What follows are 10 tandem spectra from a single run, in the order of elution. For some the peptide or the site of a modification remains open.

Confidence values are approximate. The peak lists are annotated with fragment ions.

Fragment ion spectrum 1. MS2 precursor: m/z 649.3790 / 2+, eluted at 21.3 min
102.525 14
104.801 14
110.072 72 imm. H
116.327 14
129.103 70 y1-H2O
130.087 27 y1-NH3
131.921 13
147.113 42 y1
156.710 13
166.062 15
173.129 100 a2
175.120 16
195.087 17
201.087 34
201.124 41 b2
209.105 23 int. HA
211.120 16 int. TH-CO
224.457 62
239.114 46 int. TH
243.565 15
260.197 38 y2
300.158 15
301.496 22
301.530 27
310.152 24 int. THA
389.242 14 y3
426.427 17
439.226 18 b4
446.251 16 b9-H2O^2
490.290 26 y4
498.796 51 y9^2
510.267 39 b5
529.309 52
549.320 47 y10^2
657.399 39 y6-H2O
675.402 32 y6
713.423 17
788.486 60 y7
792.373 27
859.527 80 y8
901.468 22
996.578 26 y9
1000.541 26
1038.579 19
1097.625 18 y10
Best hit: TVTHALGKTEIK, 99%
Formula: C57H100N16O18; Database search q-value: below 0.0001; Order not fixed by the main ion series: T1-V2, G7-K8

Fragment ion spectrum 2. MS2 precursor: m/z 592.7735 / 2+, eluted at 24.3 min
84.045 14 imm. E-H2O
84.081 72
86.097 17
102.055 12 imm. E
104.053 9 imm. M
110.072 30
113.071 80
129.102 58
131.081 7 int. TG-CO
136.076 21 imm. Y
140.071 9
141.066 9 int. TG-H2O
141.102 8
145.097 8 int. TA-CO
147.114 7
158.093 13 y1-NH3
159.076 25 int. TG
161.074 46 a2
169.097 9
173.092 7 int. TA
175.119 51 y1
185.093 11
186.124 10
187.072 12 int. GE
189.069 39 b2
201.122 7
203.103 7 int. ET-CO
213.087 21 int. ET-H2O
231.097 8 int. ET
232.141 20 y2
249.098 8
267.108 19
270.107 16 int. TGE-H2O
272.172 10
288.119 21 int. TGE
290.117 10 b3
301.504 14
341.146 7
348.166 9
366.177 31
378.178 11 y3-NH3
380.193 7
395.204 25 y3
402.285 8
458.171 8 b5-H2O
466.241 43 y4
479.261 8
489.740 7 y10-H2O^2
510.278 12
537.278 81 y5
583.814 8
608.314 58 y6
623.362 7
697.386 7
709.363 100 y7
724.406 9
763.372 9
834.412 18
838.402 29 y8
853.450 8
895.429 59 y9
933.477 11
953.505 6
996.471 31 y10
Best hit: GMTGETAAAYGR, 99%
Formula: C48H77N15O18S; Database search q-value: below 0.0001; Source protein: NarK/NasA family nitrate transporter (OGH68_13485, A0ABY6I9F9); Order not fixed by the main ion series: G1-M2

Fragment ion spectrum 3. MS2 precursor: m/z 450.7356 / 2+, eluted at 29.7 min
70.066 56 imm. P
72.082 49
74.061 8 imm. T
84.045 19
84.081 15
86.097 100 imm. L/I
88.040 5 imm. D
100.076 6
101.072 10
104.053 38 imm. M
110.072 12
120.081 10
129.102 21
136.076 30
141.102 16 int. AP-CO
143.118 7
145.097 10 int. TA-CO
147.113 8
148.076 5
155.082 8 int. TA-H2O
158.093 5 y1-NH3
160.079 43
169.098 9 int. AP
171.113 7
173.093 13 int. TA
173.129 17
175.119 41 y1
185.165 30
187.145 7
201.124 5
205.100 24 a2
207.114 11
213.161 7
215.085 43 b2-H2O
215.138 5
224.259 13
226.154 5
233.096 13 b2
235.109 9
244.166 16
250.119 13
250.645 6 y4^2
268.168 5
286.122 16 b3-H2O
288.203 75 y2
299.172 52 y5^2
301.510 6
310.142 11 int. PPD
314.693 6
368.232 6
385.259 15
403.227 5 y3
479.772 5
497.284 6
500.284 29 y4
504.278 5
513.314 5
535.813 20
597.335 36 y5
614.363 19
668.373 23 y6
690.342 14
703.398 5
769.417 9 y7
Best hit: MTAPPDLR, 99%
Formula: C38H65N11O12S; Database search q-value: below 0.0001; Source protein: ATP-dependent Clp protease ATP-binding subunit (OGH68_20580, A0ABY6ICN5); Order not fixed by the main ion series: none

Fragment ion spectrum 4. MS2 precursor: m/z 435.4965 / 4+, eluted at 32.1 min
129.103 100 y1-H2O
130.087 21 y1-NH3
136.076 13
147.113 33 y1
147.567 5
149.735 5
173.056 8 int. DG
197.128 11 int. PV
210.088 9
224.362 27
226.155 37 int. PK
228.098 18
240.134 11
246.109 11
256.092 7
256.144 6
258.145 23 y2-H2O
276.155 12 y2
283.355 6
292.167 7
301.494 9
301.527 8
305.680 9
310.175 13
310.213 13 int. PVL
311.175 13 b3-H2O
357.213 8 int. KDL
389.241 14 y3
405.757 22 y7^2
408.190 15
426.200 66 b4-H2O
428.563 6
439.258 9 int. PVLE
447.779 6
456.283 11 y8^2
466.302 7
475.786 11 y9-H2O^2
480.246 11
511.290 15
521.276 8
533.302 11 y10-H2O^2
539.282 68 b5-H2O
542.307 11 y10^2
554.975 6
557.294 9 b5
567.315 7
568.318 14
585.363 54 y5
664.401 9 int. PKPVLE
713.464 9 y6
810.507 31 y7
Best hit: EAKDLVDGTPKPVLEK, 99%
Formula: C77H131N19O26; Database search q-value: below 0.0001; Source protein: Large ribosomal subunit protein bL12 (rplL, A0ABY6I9Y2); Order not fixed by the main ion series: E1-L5, D7-G8, P12-V13

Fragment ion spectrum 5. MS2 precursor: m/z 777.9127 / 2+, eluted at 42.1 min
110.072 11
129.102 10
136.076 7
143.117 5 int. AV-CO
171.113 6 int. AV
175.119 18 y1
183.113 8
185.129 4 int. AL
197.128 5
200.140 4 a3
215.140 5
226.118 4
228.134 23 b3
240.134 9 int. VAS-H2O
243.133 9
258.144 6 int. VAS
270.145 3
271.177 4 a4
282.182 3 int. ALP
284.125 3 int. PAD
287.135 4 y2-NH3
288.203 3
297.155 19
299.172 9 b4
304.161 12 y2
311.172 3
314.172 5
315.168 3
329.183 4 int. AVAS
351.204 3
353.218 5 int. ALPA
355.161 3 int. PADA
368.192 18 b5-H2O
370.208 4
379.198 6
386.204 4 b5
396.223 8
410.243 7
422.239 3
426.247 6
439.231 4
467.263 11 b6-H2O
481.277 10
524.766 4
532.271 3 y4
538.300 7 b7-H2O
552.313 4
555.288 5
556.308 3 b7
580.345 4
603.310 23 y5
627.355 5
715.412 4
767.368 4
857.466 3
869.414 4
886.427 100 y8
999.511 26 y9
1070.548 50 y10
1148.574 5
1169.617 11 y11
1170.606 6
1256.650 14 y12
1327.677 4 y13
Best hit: GAVASVALPADAVEER, 99%
Formula: C66H111N19O24; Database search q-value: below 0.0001; Order not fixed by the main ion series: G1-V3, P9-D11, V13-E14

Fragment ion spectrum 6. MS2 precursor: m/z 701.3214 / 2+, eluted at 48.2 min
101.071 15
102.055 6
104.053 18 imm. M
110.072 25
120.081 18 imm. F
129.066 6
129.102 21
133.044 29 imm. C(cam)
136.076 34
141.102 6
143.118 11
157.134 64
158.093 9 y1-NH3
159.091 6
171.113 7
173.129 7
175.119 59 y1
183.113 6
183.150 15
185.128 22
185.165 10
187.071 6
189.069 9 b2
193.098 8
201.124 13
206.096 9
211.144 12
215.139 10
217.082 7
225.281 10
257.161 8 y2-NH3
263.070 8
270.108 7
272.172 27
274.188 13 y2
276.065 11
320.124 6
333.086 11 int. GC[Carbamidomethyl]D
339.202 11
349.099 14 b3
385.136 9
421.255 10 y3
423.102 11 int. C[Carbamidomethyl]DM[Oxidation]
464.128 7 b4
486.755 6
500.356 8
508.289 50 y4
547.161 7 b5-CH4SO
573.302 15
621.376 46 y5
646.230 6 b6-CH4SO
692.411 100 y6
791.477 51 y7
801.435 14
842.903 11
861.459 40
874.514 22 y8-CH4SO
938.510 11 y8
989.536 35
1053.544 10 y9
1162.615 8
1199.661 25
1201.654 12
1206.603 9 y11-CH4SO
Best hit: MGC[Carbamidomethyl]DM[Oxidation]VALSFVR, 99%
Formula: C58H96N16O18S3; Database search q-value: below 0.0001; Source protein: Pyruvate kinase (pyk, A0ABY6IF33); Order not fixed by the main ion series: M1-G2

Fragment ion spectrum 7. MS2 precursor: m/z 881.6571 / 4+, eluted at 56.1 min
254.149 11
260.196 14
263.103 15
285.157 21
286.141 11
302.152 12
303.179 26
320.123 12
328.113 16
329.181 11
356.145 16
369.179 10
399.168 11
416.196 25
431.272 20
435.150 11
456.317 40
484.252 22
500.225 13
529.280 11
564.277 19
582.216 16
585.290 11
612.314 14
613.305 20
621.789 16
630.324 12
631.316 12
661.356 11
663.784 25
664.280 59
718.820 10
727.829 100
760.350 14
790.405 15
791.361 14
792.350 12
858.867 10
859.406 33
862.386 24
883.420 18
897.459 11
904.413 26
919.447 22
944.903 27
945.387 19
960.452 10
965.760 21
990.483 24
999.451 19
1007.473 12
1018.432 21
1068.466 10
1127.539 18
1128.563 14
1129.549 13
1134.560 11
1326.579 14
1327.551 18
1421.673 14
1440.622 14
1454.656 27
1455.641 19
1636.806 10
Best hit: unknown

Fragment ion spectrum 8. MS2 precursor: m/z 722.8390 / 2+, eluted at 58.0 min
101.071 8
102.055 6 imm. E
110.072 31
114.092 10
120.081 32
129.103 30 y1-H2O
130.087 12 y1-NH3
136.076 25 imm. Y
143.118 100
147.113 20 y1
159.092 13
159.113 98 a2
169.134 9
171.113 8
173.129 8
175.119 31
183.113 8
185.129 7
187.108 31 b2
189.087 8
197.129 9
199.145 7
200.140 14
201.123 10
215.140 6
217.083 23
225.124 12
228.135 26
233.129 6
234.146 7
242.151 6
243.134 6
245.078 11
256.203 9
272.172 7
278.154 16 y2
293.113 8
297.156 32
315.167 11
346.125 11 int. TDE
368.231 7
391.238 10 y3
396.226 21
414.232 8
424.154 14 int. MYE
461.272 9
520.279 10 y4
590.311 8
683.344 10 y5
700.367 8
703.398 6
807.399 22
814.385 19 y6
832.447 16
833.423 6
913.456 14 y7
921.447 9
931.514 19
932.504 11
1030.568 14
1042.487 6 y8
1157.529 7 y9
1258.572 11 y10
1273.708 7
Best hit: SVTDEVMYEIMK, 99%
Formula: C62H101N13O22S2; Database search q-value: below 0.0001; Source protein: 1-acyl-sn-glycerol-3-phosphate acyltransferase (OGH68_09300, A0ABY6IHG3); Order not fixed by the main ion series: S1-V2

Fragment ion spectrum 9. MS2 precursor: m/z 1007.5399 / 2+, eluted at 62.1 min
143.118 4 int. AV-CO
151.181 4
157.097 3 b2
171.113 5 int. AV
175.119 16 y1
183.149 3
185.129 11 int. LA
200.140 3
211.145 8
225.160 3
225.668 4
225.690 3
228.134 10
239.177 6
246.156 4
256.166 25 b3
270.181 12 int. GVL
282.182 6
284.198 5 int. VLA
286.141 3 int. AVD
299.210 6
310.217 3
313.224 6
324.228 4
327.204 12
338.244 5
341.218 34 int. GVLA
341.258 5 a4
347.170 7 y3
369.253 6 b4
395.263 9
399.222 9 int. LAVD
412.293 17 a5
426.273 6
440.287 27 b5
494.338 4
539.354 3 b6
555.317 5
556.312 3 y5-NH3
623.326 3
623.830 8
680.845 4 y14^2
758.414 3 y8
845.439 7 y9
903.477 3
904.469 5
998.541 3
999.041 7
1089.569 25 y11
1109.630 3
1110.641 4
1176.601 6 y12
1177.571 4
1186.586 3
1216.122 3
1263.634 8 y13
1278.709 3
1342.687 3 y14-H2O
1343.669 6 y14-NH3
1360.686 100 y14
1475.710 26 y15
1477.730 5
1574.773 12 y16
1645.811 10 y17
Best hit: VGVLAVDPSSPFSGGALLGDR, 99%
Formula: C89H144N24O29; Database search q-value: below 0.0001; Source protein: Methylmalonyl Co-A mutase-associated GTPase MeaB (meaB, A0ABY6II47); Order not fixed by the main ion series: V1-G2, P11-F12, G14-L18, G19-D20

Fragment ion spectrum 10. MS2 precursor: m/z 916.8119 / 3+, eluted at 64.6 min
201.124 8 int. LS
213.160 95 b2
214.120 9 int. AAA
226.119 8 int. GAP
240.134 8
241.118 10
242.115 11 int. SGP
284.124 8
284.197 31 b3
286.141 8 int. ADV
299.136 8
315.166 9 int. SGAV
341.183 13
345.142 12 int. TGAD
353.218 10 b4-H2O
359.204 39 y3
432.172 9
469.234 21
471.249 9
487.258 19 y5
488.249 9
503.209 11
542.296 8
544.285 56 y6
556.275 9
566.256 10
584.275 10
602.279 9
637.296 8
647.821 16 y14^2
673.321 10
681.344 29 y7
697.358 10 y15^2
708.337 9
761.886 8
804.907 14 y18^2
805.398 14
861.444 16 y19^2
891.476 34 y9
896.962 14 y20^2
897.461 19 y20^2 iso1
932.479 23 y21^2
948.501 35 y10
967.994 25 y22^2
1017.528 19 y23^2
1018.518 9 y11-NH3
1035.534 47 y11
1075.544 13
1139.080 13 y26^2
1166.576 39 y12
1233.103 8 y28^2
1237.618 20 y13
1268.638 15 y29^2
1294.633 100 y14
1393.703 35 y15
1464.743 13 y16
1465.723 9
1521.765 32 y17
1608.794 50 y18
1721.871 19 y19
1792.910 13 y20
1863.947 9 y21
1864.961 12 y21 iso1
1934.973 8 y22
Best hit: VIASTGADVAAALSGAVGAMSGPLHGGAPSR, 99%
Formula: C116H194N36O39S; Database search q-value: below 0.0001; Source protein: citrate synthase (unknown stereospecificity) (OGH68_15845, A0ABY6I728); Order not fixed by the main ion series: V1-I2, S4-T5, G6-D8, P23-L24, G27-A28, P29-R31

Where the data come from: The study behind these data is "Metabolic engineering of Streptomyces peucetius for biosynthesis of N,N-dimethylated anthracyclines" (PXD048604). Sample origin: Streptomyces peucetius subsp. caesius. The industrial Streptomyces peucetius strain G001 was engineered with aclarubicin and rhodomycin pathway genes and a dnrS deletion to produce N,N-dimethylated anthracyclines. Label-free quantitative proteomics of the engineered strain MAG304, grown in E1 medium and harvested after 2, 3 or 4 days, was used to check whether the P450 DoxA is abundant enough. The digestion used trypsin. Note that the data were acquired on Q Exactive HF with HCD fragmentation.